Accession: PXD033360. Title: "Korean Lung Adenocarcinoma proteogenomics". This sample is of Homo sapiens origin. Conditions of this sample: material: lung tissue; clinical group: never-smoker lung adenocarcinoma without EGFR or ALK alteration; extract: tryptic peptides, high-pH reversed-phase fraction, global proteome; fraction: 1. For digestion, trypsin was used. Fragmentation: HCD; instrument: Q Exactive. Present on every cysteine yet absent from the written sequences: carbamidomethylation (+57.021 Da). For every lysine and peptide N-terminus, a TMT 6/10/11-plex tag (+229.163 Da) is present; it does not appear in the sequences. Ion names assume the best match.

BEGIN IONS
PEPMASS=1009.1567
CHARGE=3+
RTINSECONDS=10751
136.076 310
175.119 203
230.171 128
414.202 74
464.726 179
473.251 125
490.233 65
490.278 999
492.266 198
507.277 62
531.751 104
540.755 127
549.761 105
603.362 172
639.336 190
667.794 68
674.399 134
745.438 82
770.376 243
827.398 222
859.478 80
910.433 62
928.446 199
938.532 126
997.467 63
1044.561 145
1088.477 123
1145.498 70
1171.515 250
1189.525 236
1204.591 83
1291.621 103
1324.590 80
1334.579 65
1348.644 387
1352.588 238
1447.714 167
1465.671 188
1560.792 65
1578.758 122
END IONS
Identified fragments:
175.119: y1 +R
490.278: y4 +PAF
603.362: y5 +L
674.399: y6 +A
745.438: y7 +A
859.478: y8 +N
1044.561: y10 +GQ
1204.591: y11 +C
1291.621: y12 +S
1348.644: y13 +G
1447.714: y14 +V
1560.792: y15 +L
492.266: b2 +FD
639.336: b3 +F
770.376: b4 +M
827.398: b5 +G
928.446: b6 +T
1088.477: b7 +C
1189.525: b8 +T
1352.588: b9 +Y
1465.671: b10 +L
1578.758: b11 +L
473.251: y4-NH3
910.433: b6-H2O
1171.515: b8-H2O
1334.579: b9-H2O
1324.590: a9
136.076: Y immonium
230.171: whole tag
Possible identities: {"FDFMGTCTYLLVGSCGQNAALPAFR": "99%"}
Chemical formula: C132[13C]4H206N33[15N]O38S3
Calculated mass: 3024.4499 Da
Mass error: -0.5 ppm
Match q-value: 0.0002
Precursor neutral mass: 3024.448 Da